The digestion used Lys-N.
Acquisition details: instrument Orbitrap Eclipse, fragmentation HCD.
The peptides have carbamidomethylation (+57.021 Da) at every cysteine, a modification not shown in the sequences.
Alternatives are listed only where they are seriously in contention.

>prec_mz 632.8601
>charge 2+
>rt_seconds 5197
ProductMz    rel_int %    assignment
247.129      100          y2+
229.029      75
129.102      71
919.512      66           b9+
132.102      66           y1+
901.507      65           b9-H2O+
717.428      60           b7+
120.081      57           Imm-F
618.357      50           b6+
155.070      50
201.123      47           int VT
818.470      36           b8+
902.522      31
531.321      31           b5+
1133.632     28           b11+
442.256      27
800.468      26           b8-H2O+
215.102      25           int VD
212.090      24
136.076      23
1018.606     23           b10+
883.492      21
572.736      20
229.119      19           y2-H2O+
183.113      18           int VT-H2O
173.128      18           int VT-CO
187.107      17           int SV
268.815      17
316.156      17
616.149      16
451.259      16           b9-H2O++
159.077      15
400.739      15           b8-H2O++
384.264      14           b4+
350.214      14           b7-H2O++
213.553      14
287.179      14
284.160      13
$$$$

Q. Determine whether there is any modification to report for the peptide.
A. No, none to report.

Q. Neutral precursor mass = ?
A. Result 1263.706 Da; calc: (m/z − 1.00728) × 2.

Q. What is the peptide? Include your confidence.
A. KGVVFSVTTVDL (almost certain)

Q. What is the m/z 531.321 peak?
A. m/z: 531.321 | Ion: b5+ | Description: the first 5 residues (KGVVF), charge 1+

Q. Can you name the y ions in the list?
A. y1 and y2.

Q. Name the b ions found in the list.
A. b4, b5, b6, b7, b8, b9, b10 and b11.